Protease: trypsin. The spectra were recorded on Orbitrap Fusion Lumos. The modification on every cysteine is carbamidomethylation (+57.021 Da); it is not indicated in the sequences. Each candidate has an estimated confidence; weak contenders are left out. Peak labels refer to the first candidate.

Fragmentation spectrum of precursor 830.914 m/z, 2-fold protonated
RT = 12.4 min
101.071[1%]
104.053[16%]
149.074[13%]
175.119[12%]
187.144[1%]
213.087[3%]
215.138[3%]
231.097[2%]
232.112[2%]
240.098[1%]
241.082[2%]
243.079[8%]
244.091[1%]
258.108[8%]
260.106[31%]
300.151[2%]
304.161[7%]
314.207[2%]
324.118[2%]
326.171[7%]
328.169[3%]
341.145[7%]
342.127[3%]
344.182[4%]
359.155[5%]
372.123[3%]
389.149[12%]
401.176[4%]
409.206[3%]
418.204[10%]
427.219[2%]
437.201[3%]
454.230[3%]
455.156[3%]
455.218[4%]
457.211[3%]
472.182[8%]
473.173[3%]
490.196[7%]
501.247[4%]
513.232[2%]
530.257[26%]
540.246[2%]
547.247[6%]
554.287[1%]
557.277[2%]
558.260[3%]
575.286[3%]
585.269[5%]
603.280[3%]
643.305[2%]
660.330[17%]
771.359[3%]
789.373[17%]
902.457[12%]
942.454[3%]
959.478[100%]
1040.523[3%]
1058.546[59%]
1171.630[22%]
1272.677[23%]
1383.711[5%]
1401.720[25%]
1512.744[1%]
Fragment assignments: y1 +R at 175.119 | y2 +E at 304.161 | y3 +N at 418.204 | y4 +E at 547.247 | y5 +L at 660.330 | y6 +E at 789.373 | y7 +L at 902.457 | y8 +G at 959.478 | y9 +V at 1058.546 | y10 +L at 1171.630 | y11 +T at 1272.677 | y12 +E at 1401.720 | b2 +MQ at 260.106 | b3 +E at 389.149 | b4 +T at 490.196 | b5 +L at 603.280 | y3-NH3 at 401.176 | y5-NH3 at 643.305 | y6-H2O at 771.359 | y8-NH3 at 942.454 | y12-H2O at 1383.711 | y13-NH3 at 1512.744 | b2-NH3 at 243.079 | b3-NH3 at 372.123 | b4-H2O at 472.182 | b4-NH3 at 473.173 | b5-H2O at 585.269 | a2 at 232.112 | a5 at 575.286 | TL-CO internal at 187.144 | ET-H2O internal at 213.087 | TL internal at 215.138 | ET internal at 231.097 | QE-H2O internal at 240.098 | EN internal at 244.091 | QE internal at 258.108 | TLV internal at 314.207 | ETL-H2O internal at 326.171 | QET-H2O internal at 341.145 | ETL internal at 344.182 | QET internal at 359.155 | imm(Q) at 101.071 | imm(M) at 104.053
Interpretation: MQETLVGLELENER, 0.99
Mods: none
Chemical formula: C69H117N19O26S
Share of listed intensity explained: 84%
Bond coverage: 12 of 13
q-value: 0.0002
Order taken from the database: M1-Q2